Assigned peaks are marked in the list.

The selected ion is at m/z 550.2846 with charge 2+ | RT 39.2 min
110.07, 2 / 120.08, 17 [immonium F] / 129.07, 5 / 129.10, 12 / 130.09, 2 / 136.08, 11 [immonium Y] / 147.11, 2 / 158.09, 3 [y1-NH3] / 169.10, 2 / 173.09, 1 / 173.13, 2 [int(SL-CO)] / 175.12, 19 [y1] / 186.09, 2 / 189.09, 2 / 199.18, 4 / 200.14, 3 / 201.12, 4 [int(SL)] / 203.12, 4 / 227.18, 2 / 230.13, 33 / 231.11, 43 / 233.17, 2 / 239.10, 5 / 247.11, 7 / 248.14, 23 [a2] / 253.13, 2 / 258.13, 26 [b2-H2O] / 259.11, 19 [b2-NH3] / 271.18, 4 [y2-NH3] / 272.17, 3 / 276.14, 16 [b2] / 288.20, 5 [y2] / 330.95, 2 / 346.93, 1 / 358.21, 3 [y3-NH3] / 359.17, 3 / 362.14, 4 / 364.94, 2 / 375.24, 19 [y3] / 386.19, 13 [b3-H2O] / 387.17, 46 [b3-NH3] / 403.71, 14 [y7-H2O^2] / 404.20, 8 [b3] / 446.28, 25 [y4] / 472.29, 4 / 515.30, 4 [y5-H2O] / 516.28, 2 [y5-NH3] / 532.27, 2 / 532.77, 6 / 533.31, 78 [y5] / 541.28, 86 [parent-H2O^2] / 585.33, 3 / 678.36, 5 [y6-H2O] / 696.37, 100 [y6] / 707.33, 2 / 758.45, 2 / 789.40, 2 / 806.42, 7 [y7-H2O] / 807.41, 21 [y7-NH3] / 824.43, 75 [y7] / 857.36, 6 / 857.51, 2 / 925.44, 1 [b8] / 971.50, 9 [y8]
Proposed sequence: QFQYSASLR
Confidence in the match: very strong
Mods: none | Intensity explained: 79% | Backbone bonds with an ion: 8 of 8 | Protein's organism: Homo sapiens | Neutral mass: 1098.555 Da

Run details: Species of origin: Homo sapiens. Digestion was done with trypsin. The peptide ions were fragmented by HCD.